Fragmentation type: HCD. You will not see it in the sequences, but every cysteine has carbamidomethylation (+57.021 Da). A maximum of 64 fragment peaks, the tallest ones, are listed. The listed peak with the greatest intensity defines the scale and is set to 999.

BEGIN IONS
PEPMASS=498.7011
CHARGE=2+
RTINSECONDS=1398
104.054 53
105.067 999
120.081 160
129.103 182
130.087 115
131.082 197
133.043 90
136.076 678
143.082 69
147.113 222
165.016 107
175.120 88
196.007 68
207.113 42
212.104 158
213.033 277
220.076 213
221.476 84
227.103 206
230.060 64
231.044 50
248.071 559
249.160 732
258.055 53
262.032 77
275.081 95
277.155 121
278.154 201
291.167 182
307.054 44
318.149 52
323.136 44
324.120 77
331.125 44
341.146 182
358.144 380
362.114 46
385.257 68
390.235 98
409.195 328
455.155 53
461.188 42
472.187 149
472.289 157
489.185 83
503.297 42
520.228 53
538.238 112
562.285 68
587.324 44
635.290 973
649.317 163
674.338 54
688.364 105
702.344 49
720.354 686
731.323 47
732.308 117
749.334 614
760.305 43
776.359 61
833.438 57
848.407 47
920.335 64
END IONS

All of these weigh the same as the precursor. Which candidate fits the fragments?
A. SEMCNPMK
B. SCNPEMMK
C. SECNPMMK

Choice B, SCNPEMMK.

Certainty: firm
Ion assignments: 104.054 is imm(M), 129.103 is y(1)-H2O, 130.087 is y(1)-NH3, 133.043 is imm(C(cam)), 147.113 is y(1), 220.076 is a(2), 230.060 is b(2)-H2O, 248.071 is b(2), 278.154 is y(2), 318.149 is y(5)²⁺, 323.136 is int NPE-H2O, 341.146 is int NPE, 358.144 is int PEM, 362.114 is b(3), 409.195 is y(3), 472.187 is int NPEM, 489.185 is int PEMM, 520.228 is y(4)-H2O, 538.238 is y(4), 635.290 is y(5), 731.323 is y(6)-H2O, 732.308 is y(6)-NH3, 749.334 is y(6)
Another precursor seems to contribute: YIASGDVSGK (2+, m/z 498.75): 277.155 is b(2), 291.167 is y(3), 390.235 is y(4), 562.285 is y(6), 649.317 is y(7), 720.354 is y(8), 833.438 is y(9)